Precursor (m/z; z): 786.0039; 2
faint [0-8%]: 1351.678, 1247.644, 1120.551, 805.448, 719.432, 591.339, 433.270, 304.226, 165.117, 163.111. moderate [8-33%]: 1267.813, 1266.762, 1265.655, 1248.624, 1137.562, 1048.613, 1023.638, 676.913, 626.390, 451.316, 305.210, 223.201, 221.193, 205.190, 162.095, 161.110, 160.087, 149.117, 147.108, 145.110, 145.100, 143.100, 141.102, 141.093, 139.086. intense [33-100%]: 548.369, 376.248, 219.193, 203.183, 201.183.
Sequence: (itraq8)-AGGTK(itraq8)PK(itraq8) (0.99)
Modified residues: an iTRAQ 8-plex tag on the N-terminus, an iTRAQ 8-plex tag on K5 and an iTRAQ 8-plex tag on K7
Chemical formula: C49[13C]21H123N18[15N]3O18
Theoretical neutral mass: 1569.9971 Da
Share of listed intensity explained: 18%
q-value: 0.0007
Protein match: Histone H1.2 (H1-2, P16403)
Protein positions: 123-129
Organism: Homo sapiens
Neutral mass: 1569.993 Da
Order taken from the database: G3-T4
Annotation:
y2	548.369
b1	376.248
whole tag	305.210
y1	451.316
b5	1023.638
b4	591.339
b2	433.270

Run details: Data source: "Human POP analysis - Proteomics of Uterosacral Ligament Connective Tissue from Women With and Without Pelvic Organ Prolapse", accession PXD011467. Sample origin: Homo sapiens. The sample: material: uterosacral ligament connective tissue. Digestion enzyme: trypsin. MS/MS acquired on Q Exactive.